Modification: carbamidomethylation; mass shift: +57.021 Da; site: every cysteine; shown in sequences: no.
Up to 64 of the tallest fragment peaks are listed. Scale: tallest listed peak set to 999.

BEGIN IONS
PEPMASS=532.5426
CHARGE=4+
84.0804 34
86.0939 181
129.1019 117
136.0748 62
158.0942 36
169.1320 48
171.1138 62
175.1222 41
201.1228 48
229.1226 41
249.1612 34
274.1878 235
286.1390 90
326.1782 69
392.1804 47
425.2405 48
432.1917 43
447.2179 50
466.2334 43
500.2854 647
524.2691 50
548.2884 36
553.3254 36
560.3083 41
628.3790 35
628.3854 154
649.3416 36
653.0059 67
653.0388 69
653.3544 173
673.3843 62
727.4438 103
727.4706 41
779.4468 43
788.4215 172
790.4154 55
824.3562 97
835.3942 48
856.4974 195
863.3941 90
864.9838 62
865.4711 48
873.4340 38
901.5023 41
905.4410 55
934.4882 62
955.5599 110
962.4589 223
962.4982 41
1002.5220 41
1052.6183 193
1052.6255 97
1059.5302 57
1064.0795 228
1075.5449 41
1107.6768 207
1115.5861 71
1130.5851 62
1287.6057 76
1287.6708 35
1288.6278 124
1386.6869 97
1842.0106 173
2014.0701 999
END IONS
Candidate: LGDIEYREVPVEVKPEVR - 0.99
Chemical formula: C95H155N25O30
Calculated monoisotopic mass: 2126.1372 Da
Precursor mass error: +1.9 ppm
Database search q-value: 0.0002
From protein: Autonomous glycyl radical cofactor (grcA, P68067)
Taxon: Escherichia coli
Neutral mass: 2126.141 Da
Order not fixed by the main ion series: E5-V9, P15-E16
Fragment assignments:
175.1222: y1+
274.1878: y2+
500.2854: y4+
628.3790: y5+
727.4438: y6+
856.4974: y7+
955.5599: y8+
1052.6183: y9+
864.9838: y14++
1842.0106: y15+
653.0059: y16+++
2014.0701: y17+
171.1138: b2+
286.1390: b3+
1075.5449: b9+
158.0942: y1-NH3+
1064.0795: precursor++
425.2405: internal EVPV
548.2884: internal YREV
84.0804: immonium K-NH3
86.0939: immonium L/I
136.0748: immonium Y

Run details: The sample is from Escherichia coli. Conditions of this sample: extract: phosphopeptide enrichment. Proteins were proteolysed with trypsin. The instrument was TripleTOF 5600.